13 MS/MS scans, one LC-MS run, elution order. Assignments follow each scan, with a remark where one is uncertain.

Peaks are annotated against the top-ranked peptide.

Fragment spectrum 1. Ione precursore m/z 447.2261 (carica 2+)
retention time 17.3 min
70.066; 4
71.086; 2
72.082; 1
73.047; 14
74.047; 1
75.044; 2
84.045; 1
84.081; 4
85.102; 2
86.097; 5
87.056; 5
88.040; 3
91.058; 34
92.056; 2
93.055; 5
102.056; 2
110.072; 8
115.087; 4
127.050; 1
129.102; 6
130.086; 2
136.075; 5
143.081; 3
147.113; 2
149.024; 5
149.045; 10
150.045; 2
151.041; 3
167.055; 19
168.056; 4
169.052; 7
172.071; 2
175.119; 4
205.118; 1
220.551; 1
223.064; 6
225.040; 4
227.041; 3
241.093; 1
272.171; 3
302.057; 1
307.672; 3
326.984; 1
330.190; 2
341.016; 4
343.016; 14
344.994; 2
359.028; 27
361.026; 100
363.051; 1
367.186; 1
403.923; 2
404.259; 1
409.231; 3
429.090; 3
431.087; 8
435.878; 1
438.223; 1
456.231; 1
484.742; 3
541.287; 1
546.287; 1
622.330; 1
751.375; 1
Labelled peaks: imm E-H2O = 84.045, imm K-NH3 = 84.081, imm D = 88.040, imm E = 102.056, a2 = 115.087, y1-H2O = 129.102, y1-NH3 = 130.086, b2 = 143.081, y1 = 147.113, y6-H2O^2+ = 367.186, precursor-H2O^2+ = 438.223, y5 = 622.330, y6 = 751.375
Leading candidate: AAEDGFRK, probability 35%

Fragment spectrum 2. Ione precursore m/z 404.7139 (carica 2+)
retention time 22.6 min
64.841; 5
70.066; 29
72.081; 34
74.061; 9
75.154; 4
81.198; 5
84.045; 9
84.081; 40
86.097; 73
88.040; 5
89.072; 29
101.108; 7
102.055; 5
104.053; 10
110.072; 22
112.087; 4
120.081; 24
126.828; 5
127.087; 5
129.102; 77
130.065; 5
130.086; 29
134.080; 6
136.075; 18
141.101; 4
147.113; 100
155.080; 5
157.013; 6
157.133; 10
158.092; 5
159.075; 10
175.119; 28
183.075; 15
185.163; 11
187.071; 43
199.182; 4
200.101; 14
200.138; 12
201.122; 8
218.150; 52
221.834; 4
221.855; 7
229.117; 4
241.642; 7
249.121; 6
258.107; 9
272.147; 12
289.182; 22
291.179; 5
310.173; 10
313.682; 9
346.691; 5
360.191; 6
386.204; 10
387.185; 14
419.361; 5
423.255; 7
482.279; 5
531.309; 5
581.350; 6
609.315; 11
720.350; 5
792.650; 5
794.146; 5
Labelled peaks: no assignments
Leading candidate: unidentified

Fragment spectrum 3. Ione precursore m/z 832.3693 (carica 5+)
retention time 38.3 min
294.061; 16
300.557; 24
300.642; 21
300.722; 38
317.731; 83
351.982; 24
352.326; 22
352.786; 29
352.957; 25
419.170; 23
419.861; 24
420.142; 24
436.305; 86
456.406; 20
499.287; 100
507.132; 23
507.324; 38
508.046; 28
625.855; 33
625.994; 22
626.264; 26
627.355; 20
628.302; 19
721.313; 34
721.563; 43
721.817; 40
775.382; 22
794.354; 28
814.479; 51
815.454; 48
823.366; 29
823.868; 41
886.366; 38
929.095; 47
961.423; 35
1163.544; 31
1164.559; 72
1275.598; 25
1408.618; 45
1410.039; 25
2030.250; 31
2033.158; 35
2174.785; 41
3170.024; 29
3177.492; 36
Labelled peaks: no assignments
Leading candidate: none found

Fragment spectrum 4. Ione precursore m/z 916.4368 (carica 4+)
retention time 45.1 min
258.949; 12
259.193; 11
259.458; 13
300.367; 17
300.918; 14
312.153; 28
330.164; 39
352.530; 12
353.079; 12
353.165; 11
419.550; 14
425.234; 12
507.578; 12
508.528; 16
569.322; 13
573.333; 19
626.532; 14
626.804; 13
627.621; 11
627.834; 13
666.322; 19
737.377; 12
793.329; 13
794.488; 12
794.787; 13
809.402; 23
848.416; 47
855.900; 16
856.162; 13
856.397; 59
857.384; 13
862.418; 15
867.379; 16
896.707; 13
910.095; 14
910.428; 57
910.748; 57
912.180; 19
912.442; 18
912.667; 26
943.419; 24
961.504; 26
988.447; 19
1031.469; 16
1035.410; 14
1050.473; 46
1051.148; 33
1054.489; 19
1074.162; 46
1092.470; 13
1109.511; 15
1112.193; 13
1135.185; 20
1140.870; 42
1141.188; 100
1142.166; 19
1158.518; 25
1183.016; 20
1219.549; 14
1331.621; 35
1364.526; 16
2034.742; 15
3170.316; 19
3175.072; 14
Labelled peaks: b3-H2O = 312.153, b3 = 330.164, b4-H2O = 425.234, y5 = 573.333, y12^2+ = 666.322, y15^2+ = 809.402, y32^4+ = 855.900, y8 = 862.418, precursor-NH3^4+ = 912.180, y27^3+ = 988.447, y29^3+ = 1050.473, y30^3+ = 1074.162, y21-H2O^2+ = 1109.511, y32^3+ = 1140.870, y22^2+ = 1183.016, y12 = 1331.621
Leading candidate: LESIASVFKDHAEEGTSEDGTKPDEKSSDQGLQK, probability 90%

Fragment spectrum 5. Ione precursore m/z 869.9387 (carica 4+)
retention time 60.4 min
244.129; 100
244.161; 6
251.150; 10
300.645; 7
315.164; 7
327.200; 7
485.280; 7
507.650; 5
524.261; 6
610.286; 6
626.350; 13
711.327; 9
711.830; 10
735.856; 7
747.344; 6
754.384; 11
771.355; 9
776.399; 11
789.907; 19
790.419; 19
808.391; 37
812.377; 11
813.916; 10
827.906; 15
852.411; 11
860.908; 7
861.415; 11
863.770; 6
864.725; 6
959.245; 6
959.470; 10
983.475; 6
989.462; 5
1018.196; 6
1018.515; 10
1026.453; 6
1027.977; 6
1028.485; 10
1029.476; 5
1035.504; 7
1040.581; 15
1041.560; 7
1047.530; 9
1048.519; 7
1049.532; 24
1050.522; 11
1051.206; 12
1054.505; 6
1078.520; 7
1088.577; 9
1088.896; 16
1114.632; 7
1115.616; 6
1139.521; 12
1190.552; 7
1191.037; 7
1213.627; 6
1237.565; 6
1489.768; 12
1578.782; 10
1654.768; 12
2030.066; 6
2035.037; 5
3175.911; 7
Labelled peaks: y14^2+ = 754.384, y7 = 808.391, y9-NH3 = 1018.515, y9 = 1035.504, y22^2+ = 1190.552
Leading candidate: ITNVLLSKLDSDNDDAVRGLGMNNLPSNYTAR, probability 60%

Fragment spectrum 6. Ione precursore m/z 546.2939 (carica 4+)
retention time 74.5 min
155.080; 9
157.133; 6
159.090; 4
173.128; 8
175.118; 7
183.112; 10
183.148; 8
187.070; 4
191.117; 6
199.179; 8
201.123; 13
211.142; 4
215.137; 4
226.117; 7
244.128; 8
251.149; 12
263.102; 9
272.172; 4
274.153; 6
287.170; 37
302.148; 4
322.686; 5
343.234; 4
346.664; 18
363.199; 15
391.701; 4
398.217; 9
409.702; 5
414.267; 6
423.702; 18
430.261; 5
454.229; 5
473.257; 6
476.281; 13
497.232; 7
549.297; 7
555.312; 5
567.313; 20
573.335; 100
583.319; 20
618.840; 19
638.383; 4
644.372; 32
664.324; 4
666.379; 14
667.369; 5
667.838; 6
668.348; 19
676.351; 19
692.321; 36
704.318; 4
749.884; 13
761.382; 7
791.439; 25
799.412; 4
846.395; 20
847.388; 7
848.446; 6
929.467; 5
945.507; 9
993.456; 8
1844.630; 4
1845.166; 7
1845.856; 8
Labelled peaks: a2 = 201.123, y3 = 343.234, y4 = 430.261, b4-H2O = 454.229, b5-H2O = 567.313, y10^2+ = 583.319, y11^2+ = 618.840, b6-H2O = 666.379, b6-NH3 = 667.369, y12-NH3^2+ = 667.838, y12^2+ = 676.351, y13^2+ = 749.884, y14^2+ = 799.412, b8-NH3 = 929.467
Leading candidate: EVDKIVFDAGFFRVESPVK, probability 90%

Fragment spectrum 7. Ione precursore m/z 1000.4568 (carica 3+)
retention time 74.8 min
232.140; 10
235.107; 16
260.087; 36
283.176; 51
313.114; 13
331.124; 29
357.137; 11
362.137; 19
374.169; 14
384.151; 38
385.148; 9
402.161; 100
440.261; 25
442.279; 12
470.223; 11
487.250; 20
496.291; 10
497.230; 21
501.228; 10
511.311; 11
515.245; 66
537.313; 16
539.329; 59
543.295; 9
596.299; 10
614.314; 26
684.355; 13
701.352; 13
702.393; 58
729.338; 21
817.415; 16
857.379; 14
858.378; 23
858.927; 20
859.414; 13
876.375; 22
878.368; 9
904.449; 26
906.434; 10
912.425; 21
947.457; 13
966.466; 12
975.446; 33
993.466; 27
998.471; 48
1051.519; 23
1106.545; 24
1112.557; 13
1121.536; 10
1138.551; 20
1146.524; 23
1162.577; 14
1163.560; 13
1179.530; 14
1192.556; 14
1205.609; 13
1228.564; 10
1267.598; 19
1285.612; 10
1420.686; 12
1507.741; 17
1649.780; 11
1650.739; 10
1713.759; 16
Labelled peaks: no assignments
Leading candidate: none found

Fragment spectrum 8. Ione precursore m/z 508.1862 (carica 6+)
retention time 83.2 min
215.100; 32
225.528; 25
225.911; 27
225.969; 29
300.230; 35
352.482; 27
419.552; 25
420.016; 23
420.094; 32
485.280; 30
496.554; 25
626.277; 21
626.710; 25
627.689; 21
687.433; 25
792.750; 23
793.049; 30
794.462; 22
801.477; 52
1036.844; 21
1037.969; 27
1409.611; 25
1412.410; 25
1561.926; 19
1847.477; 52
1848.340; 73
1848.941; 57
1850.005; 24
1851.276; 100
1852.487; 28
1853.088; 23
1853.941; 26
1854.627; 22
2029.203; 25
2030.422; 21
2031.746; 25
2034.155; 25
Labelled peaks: no assignments
Leading candidate: no peptide assigned

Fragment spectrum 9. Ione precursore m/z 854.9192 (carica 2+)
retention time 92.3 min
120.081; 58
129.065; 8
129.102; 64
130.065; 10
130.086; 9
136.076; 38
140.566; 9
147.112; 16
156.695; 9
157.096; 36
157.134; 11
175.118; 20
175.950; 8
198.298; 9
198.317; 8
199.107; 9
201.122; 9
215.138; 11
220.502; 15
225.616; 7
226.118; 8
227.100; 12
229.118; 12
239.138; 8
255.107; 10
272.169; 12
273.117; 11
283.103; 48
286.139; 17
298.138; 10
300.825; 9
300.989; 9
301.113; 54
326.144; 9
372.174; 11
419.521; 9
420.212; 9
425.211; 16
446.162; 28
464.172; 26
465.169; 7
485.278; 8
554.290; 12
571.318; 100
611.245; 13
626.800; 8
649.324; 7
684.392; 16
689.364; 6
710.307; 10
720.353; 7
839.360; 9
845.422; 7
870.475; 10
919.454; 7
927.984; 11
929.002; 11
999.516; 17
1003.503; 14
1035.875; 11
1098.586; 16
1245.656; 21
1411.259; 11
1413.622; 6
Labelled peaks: no assignments
Leading candidate: unknown

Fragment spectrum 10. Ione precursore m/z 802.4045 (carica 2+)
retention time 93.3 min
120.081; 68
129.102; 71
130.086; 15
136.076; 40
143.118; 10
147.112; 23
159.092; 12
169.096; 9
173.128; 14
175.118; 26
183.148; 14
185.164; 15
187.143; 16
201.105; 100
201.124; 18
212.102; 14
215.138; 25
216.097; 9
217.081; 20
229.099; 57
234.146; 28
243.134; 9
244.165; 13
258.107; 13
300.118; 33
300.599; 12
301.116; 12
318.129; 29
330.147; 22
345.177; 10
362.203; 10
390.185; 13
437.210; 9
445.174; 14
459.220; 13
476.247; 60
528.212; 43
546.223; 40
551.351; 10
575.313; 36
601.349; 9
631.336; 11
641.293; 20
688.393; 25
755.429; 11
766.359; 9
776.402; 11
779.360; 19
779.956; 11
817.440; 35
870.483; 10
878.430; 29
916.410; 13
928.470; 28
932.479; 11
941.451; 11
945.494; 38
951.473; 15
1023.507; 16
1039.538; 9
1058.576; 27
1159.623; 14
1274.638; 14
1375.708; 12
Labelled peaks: no assignments
Leading candidate: none found

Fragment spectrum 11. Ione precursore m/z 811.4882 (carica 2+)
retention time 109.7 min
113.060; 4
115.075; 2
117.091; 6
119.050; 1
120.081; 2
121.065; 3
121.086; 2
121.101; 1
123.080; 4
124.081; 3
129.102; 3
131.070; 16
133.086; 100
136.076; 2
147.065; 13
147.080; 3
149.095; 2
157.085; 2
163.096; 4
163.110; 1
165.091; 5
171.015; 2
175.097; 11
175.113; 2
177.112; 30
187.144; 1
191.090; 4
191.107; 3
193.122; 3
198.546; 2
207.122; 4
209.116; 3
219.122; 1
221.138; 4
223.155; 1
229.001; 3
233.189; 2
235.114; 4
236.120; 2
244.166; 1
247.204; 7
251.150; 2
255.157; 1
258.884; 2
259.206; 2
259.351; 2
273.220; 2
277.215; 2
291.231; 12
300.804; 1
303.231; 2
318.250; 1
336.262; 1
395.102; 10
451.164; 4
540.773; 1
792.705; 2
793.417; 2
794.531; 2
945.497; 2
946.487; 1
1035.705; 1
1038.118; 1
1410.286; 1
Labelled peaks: no assignments
Leading candidate: no reliable match

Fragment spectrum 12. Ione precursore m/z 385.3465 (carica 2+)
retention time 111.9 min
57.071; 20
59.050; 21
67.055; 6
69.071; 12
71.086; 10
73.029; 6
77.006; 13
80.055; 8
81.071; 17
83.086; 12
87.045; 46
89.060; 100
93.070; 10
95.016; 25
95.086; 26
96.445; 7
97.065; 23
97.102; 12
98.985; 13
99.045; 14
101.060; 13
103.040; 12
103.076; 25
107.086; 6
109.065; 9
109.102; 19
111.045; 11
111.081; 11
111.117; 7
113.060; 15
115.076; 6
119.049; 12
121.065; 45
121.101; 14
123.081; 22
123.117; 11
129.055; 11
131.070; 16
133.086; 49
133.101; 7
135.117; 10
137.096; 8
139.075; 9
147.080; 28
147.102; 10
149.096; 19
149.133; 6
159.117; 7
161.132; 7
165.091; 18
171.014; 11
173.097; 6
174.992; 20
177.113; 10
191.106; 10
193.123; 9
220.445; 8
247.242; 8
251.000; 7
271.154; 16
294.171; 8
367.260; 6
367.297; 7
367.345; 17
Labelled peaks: no assignments
Leading candidate: unidentified

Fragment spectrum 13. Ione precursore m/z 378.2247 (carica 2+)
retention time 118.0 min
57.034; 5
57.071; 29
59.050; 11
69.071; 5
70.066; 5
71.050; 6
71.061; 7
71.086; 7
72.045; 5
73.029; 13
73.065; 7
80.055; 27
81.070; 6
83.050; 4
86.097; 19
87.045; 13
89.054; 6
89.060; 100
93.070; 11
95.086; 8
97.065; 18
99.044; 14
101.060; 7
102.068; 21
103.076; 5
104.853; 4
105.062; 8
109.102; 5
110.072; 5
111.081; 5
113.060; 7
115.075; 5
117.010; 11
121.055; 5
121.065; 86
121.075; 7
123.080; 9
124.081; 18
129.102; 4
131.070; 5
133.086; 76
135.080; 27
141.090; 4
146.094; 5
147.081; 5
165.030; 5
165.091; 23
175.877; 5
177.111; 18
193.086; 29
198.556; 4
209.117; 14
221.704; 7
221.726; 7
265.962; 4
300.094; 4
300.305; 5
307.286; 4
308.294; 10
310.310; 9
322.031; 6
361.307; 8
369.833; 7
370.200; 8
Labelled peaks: no assignments
Leading candidate: no reliable match

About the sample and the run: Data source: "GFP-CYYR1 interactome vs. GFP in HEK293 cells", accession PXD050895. Taxonomy: Homo sapiens. The digesting enzyme was trypsin. Instrument: Q Exactive HF-X (fragmentation by HCD).